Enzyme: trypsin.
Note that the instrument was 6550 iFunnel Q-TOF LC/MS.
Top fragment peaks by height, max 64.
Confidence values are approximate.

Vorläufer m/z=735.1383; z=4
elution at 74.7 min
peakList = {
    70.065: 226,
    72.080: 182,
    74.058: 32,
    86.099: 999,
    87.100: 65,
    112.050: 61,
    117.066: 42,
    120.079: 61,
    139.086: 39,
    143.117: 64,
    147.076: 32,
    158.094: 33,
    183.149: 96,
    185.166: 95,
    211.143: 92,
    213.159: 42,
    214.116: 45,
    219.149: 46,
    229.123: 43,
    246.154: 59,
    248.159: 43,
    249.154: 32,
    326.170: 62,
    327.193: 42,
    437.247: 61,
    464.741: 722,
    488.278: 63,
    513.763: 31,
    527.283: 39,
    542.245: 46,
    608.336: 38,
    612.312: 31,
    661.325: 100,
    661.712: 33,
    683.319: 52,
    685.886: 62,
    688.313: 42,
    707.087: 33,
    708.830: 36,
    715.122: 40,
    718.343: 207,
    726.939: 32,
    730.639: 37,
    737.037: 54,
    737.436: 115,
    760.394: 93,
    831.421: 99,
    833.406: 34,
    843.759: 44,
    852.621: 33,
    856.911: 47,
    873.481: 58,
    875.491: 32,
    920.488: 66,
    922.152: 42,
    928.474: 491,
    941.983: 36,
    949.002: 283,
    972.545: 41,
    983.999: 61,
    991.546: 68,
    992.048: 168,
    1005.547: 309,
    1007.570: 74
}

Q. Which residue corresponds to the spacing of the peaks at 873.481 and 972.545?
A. The gap amounts to 99.064; the matching residue is valine (V) at residue mass 99.068.

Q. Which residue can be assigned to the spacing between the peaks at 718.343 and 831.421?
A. Observed 113.078, residue mass 113.084, matched to leucine or isoleucine (L/I).

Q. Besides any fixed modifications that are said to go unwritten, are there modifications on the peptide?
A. No reportable modification.

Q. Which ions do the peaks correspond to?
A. 70.065 [Imm-P] | 72.080 [Imm-V] | 86.099 [Imm-L/I] | 120.079 [Imm-F] | 158.094 [y1-NH3] | 183.149 [int. IP-CO] | 185.166 [int. VI-CO] | 211.143 [int. IP] | 213.159 [int. VI] | 246.154 [y2] | 326.170 [int. PLD] | 437.247 [b7^2+] | 464.741 [y8^2+] | 488.278 [y4] | 661.325 [b5] | 683.319 [int. PLDDLE] | 685.886 [b11^2+] | 718.343 [y6] | 730.639 [precursor-H2O^4+] | 760.394 [b6] | 831.421 [y7] | 873.481 [b7] | 920.488 [b15^2+] | 928.474 [y8] | 949.002 [b16^2+] | 972.545 [b8] | 1005.547 [b17^2+]

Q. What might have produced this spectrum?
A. RLDFEVIVIERPWGEGIPLDDLEAR, 0.99

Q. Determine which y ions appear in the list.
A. y2, y4, y6, y7 and y8.

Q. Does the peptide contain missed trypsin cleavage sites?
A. The count is 1, after R1.

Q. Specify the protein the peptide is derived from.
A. Serine-glyoxylate aminotransferase (sgaA, G4T3S7), residues 100 to 124.

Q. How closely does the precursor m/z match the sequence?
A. The deviation from the calculated m/z of 735.1422 is -5.3 ppm.